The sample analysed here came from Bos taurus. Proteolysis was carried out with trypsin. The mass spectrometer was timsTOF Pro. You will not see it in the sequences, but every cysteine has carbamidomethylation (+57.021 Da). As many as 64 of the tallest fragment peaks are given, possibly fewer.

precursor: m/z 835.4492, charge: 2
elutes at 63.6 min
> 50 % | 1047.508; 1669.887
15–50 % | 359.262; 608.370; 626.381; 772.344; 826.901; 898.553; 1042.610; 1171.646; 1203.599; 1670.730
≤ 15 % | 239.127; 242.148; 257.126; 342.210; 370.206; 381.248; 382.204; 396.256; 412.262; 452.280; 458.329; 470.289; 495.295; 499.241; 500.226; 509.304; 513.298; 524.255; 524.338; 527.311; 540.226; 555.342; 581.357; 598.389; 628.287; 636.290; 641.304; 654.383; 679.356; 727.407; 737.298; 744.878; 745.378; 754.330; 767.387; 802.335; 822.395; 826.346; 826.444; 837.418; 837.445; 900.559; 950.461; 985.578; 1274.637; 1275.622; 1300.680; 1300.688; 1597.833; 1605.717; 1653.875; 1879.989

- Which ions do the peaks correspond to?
  359.262,y3 +LVK
458.329,y4 +V
898.553,y8
985.578,y9 +S
1042.610,y10 +G
1171.646,y11 +E
1300.688,y12 +E
257.126,b3 +AQG
370.206,b4 +L
499.241,b5 +E
628.287,b6 +E
772.344,b8 +GS
513.298,y10-17^2
754.330,b8-18
342.210,a4
826.444,prec-18^2
1669.887,prec

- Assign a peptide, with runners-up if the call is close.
  AQGLEEGSPETLVLVK, firm, 99%

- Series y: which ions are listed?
  y3, y4, y8, y9, y10, y11 and y12.

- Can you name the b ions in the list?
  b3, b4, b5, b6 and b8.